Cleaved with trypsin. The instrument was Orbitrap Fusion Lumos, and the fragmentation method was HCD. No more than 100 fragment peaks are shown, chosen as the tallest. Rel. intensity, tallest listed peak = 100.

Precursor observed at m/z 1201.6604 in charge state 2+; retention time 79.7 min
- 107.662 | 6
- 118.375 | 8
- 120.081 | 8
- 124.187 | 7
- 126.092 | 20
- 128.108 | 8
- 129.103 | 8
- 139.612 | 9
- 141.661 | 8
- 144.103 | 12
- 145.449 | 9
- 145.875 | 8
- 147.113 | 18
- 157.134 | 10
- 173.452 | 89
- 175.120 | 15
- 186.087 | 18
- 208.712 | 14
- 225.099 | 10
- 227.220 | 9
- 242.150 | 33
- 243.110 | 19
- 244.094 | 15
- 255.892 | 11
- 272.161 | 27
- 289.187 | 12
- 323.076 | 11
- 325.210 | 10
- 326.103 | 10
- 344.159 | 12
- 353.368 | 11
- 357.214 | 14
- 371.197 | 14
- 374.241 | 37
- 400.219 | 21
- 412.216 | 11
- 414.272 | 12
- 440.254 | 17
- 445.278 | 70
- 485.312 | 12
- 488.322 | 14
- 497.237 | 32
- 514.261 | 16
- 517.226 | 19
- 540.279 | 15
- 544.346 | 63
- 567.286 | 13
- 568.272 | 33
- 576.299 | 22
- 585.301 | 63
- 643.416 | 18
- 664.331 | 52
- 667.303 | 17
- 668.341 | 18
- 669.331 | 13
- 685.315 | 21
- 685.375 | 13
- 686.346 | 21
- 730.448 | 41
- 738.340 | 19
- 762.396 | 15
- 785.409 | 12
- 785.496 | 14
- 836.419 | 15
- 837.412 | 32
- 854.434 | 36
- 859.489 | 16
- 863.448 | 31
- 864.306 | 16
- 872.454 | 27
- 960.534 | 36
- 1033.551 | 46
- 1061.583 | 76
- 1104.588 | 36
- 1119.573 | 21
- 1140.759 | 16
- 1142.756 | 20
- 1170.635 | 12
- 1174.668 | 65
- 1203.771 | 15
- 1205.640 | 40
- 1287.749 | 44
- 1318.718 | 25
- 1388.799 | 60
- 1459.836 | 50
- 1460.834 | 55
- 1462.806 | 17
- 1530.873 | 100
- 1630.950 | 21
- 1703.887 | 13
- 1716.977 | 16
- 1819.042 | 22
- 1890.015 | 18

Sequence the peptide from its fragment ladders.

With m/z 1201.6604 and charge 2+, the precursor has a neutral mass of 2401.306 Da.

With water plus a proton (19.018) as the starting point, the y ladder from the C-terminus reads:
y1 147.113: +128.095 = K
y3 374.241: +227.128 = possibly A + R, or L/I + N, or Q + V
y4 445.278: +71.037 = A
y5 544.346: +99.068 = V
y6 643.416: +99.070 = V
y7 730.448: +87.032 = S
y8 859.489: +129.041 = E
y9 960.534: +101.045 = T
y10 1061.583: +101.049 = T
y11 1174.668: +113.085 = L/I
y12 1287.749: +113.081 = L/I
y13 1388.799: +101.050 = T
y14 1459.836: +71.037 = A
y15 1530.873: +71.037 = A
y17 1716.977: +186.104 = possibly S + V
Gap between the last y ion and the whole peptide (MH+): 685.34 = a gap that this step does not resolve

Reading from the N-terminal end, the b series starts at a proton (1.007):
b(n) 272.161: +271.154 = a gap that this step does not resolve
b(n) 400.219: +128.058 = Q
b(n) 514.261: +114.042 = N
b(n) 585.301: +71.040 = A
b(n) 686.346: +101.045 = T
b(n) 872.454: +186.108 = possibly S + V

Combined: <271.154>QNAT<186.108>AATLLTTESVVA<227.128>K. These steps give only the mass of each gap. Leu and Ile weigh the same, so both are written L.

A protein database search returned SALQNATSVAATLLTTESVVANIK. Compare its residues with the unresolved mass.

SAL weighs 271.153, for the gap of 271.154.
SV weighs 186.100, for the gap of 186.108.
NI weighs 227.127, for the gap of 227.128.
The peptide's calculated mass is 2401.306 Da.

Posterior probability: 99%
Fragment matches: {"1530.873": "y15+", "1061.583": "y10+", "445.278": "y4+", "1174.668": "y11+", "585.301": "b6+", "544.346": "y5+", "1388.799": "y13+", "1460.834": "y14+ 13C", "1459.836": "y14+", "1287.749": "y12+", "730.448": "y7+", "374.241": "y3+", "960.534": "y9+", "854.434": "b9-H2O+", "568.272": "b6-NH3+", "242.150": "internal LQ", "497.237": "b5-NH3+", "872.454": "b9+", "272.161": "b3+", "400.219": "b4+", "686.346": "b7+", "243.110": "internal QN", "147.113": "y1+", "643.416": "y6+", "668.341": "b7-H2O+", "186.087": "internal NA", "1716.977": "y17+", "859.489": "y8+", "514.261": "b5+", "357.214": "y3-NH3+", "567.286": "b6-H2O+", "129.103": "y1-H2O+"}